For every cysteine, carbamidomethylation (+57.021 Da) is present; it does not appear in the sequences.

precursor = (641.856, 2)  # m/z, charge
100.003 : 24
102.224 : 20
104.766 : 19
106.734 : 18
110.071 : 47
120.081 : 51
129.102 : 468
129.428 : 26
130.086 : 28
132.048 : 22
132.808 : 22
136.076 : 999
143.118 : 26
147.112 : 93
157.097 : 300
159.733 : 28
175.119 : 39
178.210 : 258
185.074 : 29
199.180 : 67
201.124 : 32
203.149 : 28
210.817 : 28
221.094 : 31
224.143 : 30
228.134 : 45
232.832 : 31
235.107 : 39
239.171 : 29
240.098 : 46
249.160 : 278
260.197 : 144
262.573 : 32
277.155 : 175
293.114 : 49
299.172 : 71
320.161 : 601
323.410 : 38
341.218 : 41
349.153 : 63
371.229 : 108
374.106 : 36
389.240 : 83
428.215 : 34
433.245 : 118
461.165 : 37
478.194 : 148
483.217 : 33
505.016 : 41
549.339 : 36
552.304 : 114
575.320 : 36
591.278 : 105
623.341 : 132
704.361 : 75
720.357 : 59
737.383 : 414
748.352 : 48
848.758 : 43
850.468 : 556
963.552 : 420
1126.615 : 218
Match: not identified

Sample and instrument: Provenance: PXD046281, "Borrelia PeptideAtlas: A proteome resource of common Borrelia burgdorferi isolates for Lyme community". Species sampled: Borreliella burgdorferi. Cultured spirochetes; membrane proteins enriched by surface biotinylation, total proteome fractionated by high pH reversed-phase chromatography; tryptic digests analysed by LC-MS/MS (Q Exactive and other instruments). Sample details: run type: fraction series; strain: B31-5A4; extract: total proteome, high pH reversed-phase fractionation; fraction: fraction 6.